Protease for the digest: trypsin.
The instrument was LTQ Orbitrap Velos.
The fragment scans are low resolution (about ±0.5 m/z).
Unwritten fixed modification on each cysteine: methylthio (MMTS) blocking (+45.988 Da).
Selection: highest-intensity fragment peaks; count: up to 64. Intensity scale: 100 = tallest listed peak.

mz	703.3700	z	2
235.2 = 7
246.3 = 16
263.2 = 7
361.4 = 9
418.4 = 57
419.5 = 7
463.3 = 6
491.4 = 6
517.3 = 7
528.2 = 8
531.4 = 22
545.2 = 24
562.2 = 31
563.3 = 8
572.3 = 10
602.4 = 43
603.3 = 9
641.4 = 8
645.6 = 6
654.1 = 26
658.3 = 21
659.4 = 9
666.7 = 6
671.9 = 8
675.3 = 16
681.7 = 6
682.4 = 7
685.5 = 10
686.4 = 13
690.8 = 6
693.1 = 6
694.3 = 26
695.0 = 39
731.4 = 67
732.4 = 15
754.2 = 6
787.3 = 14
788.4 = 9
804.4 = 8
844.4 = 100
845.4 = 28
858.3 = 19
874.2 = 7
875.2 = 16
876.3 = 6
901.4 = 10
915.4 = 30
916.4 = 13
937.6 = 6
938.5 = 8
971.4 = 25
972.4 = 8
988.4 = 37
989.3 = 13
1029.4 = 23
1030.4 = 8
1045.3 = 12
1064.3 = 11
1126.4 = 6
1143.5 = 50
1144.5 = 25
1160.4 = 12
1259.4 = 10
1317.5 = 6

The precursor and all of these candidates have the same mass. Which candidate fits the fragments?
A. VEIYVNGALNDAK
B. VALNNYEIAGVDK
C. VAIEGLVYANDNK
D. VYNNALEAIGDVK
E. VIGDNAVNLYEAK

VYNNALEAIGDVK, labeled D. b and y ions that find a matching peak: 4 for A, 12 for B, 7 for C, 22 for D and 3 for E.

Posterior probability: 99%
Ion assignments: 235.2 a2, 246.3 y2, 263.2 b2, 418.4 y4, 419.5 y4 13C, 463.3 a4, 491.4 b4, 531.4 y5, 545.2 b5-NH3, 562.2 b5, 563.3 b5 13C, 572.3 y11²⁺, 602.4 y6, 603.3 y6 13C, 654.1 y12²⁺, 658.3 b6-NH3, 659.4 b6-NH3 13C, 675.3 b6, 694.3 precursor-H2O²⁺, 731.4 y7, 732.4 y7 13C, 787.3 b7-NH3, 788.4 b7-NH3 13C, 804.4 b7, 844.4 y8, 845.4 y8 13C, 858.3 b8-NH3, 875.2 b8, 876.3 b8 13C, 915.4 y9, 916.4 y9 13C, 971.4 b9-NH3, 972.4 b9-NH3 13C, 988.4 b9, 989.3 b9 13C, 1029.4 y10, 1030.4 y10 13C, 1045.3 b10, 1126.4 y11-NH3, 1143.5 y11, 1144.5 y11 13C, 1160.4 b11, 1259.4 b12